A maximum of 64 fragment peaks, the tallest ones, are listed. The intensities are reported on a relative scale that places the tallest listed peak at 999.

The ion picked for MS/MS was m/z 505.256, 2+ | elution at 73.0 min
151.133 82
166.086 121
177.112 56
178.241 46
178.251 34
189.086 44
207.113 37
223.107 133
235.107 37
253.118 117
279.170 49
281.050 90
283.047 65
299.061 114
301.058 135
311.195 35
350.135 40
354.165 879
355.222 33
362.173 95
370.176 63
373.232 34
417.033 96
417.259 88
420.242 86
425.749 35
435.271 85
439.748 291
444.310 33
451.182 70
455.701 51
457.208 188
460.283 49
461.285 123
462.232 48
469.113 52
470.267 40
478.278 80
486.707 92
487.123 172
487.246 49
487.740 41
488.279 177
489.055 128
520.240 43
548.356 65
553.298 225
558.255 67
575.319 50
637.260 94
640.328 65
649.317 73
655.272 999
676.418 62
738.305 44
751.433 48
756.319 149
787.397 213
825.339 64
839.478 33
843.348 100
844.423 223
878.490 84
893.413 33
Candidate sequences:
  LPVNESFGF [0.90]
Calculated mass: 1008.4916 Da | Matched intensity: 17% | Backbone bonds with an ion: 4 of 8 | Source protein: Elongation factor 2 (EEF2, P13639) | Taxon: Homo sapiens | Precursor neutral mass: 1008.497 Da | Stretches of unproven order: L1-E5
Identified fragments: 166.086 -> y1 | 223.107 -> y2 | 370.176 -> y3 | 457.208 -> y4 | 553.298 -> b5 | 640.328 -> b6 | 787.397 -> b7 | 844.423 -> b8
Probably mixed in: GLYGAIFRL, charge 2, m/z 505.30; its peaks: 435.271 -> y3 | 462.232 -> b5 | 548.356 -> y4 | 575.319 -> b6 | 676.418 -> y6 | 839.478 -> y7 | 878.490 -> b8

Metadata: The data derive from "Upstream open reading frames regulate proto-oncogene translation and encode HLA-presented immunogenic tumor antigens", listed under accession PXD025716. In terms of species, the sample is from Homo sapiens. HLA class I immunoaffinity purification with pan-HLA antibody W6/32 from CD34-enriched progenitor cells; peptides separated on 25 cm PepMap nano-LC column, 90 min gradient, Orbitrap Fusion Lumos, data-dependent top-speed CID, m/z 400–650. Sample details: material: CD34-enriched hematopoietic progenitor cells from mobilized blood; clinical group: benign (no hematological malignancy); extract: HLA class I peptides (W6/32 immunoaffinity); method: nano-LC-MS/MS, Orbitrap Fusion Lumos, CID, positive. These are peptides measured without any protease digest. Dissociation method: CID.